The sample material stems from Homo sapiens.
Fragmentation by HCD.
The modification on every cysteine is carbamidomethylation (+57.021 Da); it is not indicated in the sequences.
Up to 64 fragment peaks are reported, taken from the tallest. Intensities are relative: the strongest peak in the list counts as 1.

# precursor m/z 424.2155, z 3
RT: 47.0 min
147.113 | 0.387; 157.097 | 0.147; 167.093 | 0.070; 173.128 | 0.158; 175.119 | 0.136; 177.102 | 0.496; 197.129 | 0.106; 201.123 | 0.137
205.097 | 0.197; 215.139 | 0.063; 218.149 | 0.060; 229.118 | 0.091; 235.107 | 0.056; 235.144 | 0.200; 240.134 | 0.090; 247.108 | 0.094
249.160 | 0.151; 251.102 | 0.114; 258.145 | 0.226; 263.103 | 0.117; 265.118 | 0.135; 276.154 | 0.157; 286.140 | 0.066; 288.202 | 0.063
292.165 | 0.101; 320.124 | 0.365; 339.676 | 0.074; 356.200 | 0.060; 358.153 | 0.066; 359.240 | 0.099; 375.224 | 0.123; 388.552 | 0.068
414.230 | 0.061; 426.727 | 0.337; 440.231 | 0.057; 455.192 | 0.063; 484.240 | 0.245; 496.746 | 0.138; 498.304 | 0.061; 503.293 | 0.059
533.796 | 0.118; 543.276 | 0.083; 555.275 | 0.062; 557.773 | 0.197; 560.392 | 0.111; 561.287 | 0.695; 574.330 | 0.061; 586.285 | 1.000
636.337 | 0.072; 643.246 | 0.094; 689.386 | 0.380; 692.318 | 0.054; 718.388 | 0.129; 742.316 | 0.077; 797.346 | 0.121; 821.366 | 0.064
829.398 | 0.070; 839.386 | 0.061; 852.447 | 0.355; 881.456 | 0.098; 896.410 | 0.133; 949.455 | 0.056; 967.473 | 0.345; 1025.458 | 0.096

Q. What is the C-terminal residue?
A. K, that is, lysine.

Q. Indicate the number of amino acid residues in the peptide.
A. It contains 11 residues.

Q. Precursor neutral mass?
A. With 1.00728 as the proton mass, (m/z − 1.00728) × 3 = 1269.625 Da.

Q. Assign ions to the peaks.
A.
mz,ion
147.113,y1 +K
276.154,y2 +E
375.224,y3 +V
561.287,y5 +GE
689.386,y6 +K
852.447,y7 +Y
426.727,y7 2+
967.473,y8 +D
484.240,y8 2+
557.773,y9 2+ +F
586.285,y10 2+ +G
157.097,b2 +VG
896.410,b8
258.145,y2-H2O
543.276,y5-H2O
949.455,y8-H2O
177.102,internal-GF-CO
201.123,internal-EV-CO
205.097,internal-GF
229.118,internal-EV
235.107,internal-FD-CO
263.103,internal-FD
286.140,internal-GEV
292.165,internal-YK
320.124,internal-GFD

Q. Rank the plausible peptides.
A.
* VGFDYKGEVEK (0.99)

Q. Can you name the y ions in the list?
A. y1, y2, y3, y5, y6, y7, y8, y9 and y10.

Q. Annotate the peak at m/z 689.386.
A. Peak m/z 689.386 -> y6: the last 6 residues (KGEVEK), charge 1+.

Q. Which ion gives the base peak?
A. Peak at m/z 586.285, assigned y10 2+: the last 10 residues (GFDYKGEVEK), charge 2+.